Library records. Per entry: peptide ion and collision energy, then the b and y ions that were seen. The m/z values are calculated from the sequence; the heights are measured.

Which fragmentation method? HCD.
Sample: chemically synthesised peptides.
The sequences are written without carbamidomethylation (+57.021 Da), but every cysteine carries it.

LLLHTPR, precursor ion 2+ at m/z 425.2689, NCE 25
* 175.119[4] y1
* 227.175[58] b2
* 255.643[52] y4++
* 272.172[12] y2
* 312.185[100] y5++
* 340.259[5] b3
* 368.727[50] y6++
* 373.219[38] y3
* 477.318[6] b4
* 510.278[77] y4
* 578.366[3] b5
* 623.362[97] y5
* 736.446[11] y6

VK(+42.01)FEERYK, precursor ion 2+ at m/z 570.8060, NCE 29
* 147.113[4] y1
* 270.181[42] b2
* 310.176[2] y2
* 416.222[2] b6++
* 417.250[5] b3
* 436.219[2] y6++
* 466.277[6] y3
* 521.272[51] y7++
* 546.292[1] b4
* 595.320[11] y4
* 724.362[18] y5
* 831.436[3] b6
* 871.431[100] y6
* 994.499[3] b7
* 1041.536[9] y7

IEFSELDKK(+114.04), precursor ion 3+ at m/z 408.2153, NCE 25
* 243.134[100] b2
* 252.642[1] y3++
* 261.156[13] y1
* 309.184[3] y4++
* 389.251[11] y2
* 390.202[8] b3
* 417.222[12] y6++
* 477.234[7] b4
* 481.745[8] b8++
* 490.756[25] y7++
* 504.278[45] y3
* 606.277[6] b5
* 617.362[51] y4
* 746.404[42] y5
* 833.436[69] y6

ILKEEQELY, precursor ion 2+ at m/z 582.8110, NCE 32
* 182.081[100] y1
* 227.175[22] b2
* 295.165[43] y2
* 355.270[5] b3
* 435.732[14] b7++
* 484.313[14] b4
* 552.266[2] y4
* 613.356[14] b5
* 741.414[25] b6
* 870.457[91] b7
* 938.447[36] y7
* 983.541[16] b8
* 1051.531[13] y8

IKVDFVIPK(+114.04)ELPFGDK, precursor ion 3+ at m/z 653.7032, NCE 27
* 147.113[2] y1
* 242.186[4] b2
* 319.161[3] y3
* 341.255[2] b3
* 456.282[2] b4
* 563.282[16] y5
* 572.803[100] y9++
* 603.350[4] b5
* 629.346[9] y10++
* 676.366[6] y6
* 702.419[27] b6
* 805.409[7] y7
* 815.503[27] b7
* 859.462[4] y14++
* 923.509[3] y15++
* 1047.547[2] y8
* 1144.600[23] y9
* 1257.684[2] y10

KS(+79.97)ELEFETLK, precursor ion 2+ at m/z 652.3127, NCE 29
* 147.113[94] y1
* 260.197[48] y2
* 296.101[29] b2
* 361.245[71] y3
* 440.245[23] y7++
* 490.287[29] y4
* 522.718[6] b8++
* 588.265[10] y9++
* 637.356[77] y5
* 667.270[16] b5
* 766.398[68] y6
* 814.338[6] b6
* 879.482[64] y7
* 943.381[23] b7
* 1008.525[100] y8
* 1044.429[19] b8
* 1157.513[16] b9
* 1175.523[61] y9

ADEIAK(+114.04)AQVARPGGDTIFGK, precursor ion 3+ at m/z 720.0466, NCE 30
* 147.113[6] y1
* 187.071[36] b2
* 204.134[20] y2
* 316.114[67] b3
* 351.203[23] y3
* 429.198[12] b4
* 446.232[1] y9++
* 464.287[1] y4
* 500.235[5] b5
* 524.283[4] y10++
* 559.801[11] y11++
* 565.334[6] y5
* 609.336[12] y12++
* 634.341[3] b11++
* 673.365[18] y13++
* 708.883[73] y14++
* 737.383[1] y7
* 742.373[4] b6
* 794.404[1] y8
* 813.410[3] b7
* 829.952[51] y15++
* 847.926[3] b16++
* 865.471[100] y16++
* 891.457[12] y9
* 904.469[1] b17++
* 922.013[23] y17++
* 941.469[1] b8
* 986.534[5] y18++
* 1047.558[2] y10
* 1118.595[3] y11
* 1217.664[2] y12
* 1345.722[1] y13
* 1416.759[2] y14

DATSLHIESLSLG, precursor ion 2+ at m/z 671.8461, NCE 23
* 187.071[9] b2
* 189.123[98] y2
* 276.155[43] y3
* 288.119[6] b3
* 389.239[5] y4
* 476.271[5] y5
* 477.730[2] b9++
* 534.272[16] b10++
* 577.788[64] b11++
* 578.814[2] y11++
* 634.330[23] b12++
* 738.378[10] b7
* 867.421[27] b8
* 954.453[19] b9
* 1067.537[33] b10
* 1154.569[100] b11

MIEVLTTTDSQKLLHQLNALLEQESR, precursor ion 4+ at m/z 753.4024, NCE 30
* 175.119[4] y1
* 245.132[100] b2
* 262.151[26] y2
* 374.174[80] b3
* 391.194[9] y3
* 473.243[32] b4
* 519.252[34] y4
* 648.295[57] y5
* 689.370[6] b18+++
* 719.376[30] y12++
* 741.729[10] y19+++
* 761.379[80] y6
* 775.412[22] y20+++
* 809.094[50] y21+++
* 832.460[6] y14++
* 846.789[37] y22+++
* 874.139[18] b23+++
* 874.463[52] y7
* 879.812[21] y23+++
* 896.507[8] y15++
* 917.153[59] b24+++
* 922.826[52] y24+++
* 945.500[24] y8
* 960.537[7] y16++
* 1004.053[22] y17++
* 1059.543[51] y9
* 1061.566[31] y18++
* 1112.090[29] y19++
* 1125.612[9] b20++
* 1162.614[37] y20++
* 1172.627[39] y10
* 1213.138[59] y21++
* 1269.680[10] y22++
* 1300.686[20] y11
* 1437.745[9] y12

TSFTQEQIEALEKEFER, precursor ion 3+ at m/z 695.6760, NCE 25
* 175.119[4] y1
* 189.087[56] b2
* 336.155[11] b3
* 354.687[2] y5++
* 437.203[13] b4
* 451.230[3] y3
* 475.751[3] y7++
* 511.269[8] y8++
* 565.262[4] b5
* 575.791[8] y9++
* 580.273[5] y4
* 632.333[12] y10++
* 694.304[2] b6
* 696.362[57] y11++
* 708.367[5] y5
* 760.883[49] y12++
* 824.912[56] y13++
* 837.410[4] y6
* 875.436[100] y14++
* 948.971[74] y15++
* 950.494[16] y7
* 992.487[11] y16++
* 1021.531[3] y8
* 1150.574[4] y9
* 1263.658[2] y10